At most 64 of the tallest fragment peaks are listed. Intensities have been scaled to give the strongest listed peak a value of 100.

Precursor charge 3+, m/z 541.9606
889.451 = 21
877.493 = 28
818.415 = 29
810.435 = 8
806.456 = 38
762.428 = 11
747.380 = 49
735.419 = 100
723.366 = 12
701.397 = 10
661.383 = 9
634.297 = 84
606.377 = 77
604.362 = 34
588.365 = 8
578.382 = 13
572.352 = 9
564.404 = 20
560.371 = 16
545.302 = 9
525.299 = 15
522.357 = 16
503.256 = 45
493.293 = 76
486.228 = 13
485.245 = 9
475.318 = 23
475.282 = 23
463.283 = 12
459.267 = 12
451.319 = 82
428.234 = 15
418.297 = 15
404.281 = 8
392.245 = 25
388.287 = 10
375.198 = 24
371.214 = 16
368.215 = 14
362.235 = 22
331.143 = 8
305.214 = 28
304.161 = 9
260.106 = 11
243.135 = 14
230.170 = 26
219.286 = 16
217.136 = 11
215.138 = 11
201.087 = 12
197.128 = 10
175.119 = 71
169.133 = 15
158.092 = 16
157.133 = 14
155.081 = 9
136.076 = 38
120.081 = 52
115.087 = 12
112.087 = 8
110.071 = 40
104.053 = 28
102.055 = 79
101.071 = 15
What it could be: {"(tmtpro)-STLEAALMQAER": "99%"}
Modifications: a TMTpro tag on the N-terminus
Chemical formula: C62[13C]7H119N17[15N]2O23S
Calculated mass: 1622.8622 Da
Precursor error: -1.4 ppm
Backbone bonds with an ion: 11 of 11
Fragment matches: imm Q 101.07; imm E 102.06; imm M 104.05; imm R-NH3 112.09; y1-NH3 158.09; y1 175.12; int TL-H2O 197.13; int EA 201.09; int TL 215.14; int LE 243.14; int MQ 260.11; y2 304.16; tag ion 305.21; int MQA 331.14; y3 375.20; b1 392.25; b2-H2O 475.28; y4-H2O 485.25; y4-NH3 486.23; b2 493.29; y4 503.26; a3 578.38; b3-H2O 588.37; b3 606.38; y5 634.30; b4 735.42; y6 747.38; b5 806.46; y7 818.42; b6 877.49; y8 889.45

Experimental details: Sample origin: Arabidopsis thaliana. The sample: material: seedlings; medium: MS solid medium. The digestion used trypsin. Tandem mass spectra were obtained on Q Exactive HF by means of HCD fragmentation.